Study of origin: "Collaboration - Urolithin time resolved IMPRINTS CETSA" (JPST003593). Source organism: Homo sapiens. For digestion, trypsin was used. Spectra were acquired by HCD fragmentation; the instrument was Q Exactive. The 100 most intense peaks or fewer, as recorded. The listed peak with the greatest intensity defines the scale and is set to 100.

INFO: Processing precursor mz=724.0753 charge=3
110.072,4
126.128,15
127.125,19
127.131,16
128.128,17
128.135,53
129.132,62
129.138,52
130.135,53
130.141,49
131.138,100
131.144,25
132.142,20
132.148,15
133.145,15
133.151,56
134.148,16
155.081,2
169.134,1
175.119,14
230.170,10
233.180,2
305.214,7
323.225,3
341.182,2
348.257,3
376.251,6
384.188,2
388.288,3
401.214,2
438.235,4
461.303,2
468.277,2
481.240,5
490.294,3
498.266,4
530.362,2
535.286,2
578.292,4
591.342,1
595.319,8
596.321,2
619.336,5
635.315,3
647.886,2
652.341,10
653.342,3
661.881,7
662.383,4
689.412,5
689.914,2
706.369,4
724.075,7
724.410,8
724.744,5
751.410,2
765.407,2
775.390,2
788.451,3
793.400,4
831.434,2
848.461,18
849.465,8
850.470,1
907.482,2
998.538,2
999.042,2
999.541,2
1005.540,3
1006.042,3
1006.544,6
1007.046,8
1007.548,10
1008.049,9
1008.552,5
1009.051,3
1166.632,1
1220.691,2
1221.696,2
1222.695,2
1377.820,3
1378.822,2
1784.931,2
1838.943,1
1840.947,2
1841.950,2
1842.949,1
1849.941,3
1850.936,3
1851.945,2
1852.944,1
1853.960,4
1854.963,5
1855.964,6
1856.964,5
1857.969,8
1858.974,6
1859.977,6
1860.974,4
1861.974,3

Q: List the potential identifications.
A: (+304.21)-ANESSPK(+304.21)PVGPPPER, 0.99

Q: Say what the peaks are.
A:
m/z 126.128: tag reporter
m/z 127.125: tag reporter
m/z 127.131: tag reporter
m/z 128.128: tag reporter
m/z 128.135: tag reporter
m/z 129.132: tag reporter
m/z 129.138: tag reporter
m/z 130.135: tag reporter
m/z 130.141: tag reporter
m/z 131.138: tag reporter
m/z 131.144: tag reporter
m/z 132.142: tag reporter
m/z 132.148: tag reporter
m/z 133.145: tag reporter
m/z 133.151: tag reporter
m/z 134.148: tag reporter
m/z 155.081: int GP
m/z 175.119: y1
m/z 305.214: tag ion
m/z 348.257: a1
m/z 376.251: b1
m/z 384.188: y3-NH3
m/z 401.214: y3
m/z 481.240: y4-NH3
m/z 490.294: b2
m/z 498.266: y4
m/z 530.362: int PK(+304.21)
m/z 578.292: y5-NH3
m/z 591.342: a3
m/z 595.319: y5
m/z 596.321: y5 isotope
m/z 619.336: b3
m/z 635.315: y6-NH3
m/z 652.341: y6
m/z 653.342: y6 isotope
m/z 661.881: b7++
m/z 662.383: b7++ isotope
m/z 689.412: y10++
m/z 689.914: y10++ isotope
m/z 706.369: b4
m/z 724.075: precursor+++
m/z 724.410: precursor+++ isotope
m/z 724.744: precursor+++ 2nd isotope
m/z 751.410: y7
m/z 765.407: a5
m/z 775.390: b5-H2O
m/z 788.451: b10++
m/z 793.400: b5
m/z 831.434: y8-NH3
m/z 848.461: y8
m/z 849.465: y8 isotope
m/z 850.470: y8 2nd isotope
m/z 1377.820: y10
m/z 1378.822: y10 isotope

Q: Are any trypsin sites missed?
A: No missed sites.

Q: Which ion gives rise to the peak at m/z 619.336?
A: That peak, m/z 619.336, is b3: the first 3 residues (ANE), charge 1+.

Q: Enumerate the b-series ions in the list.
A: b1, b2, b3, b4, b5, b7 and b10.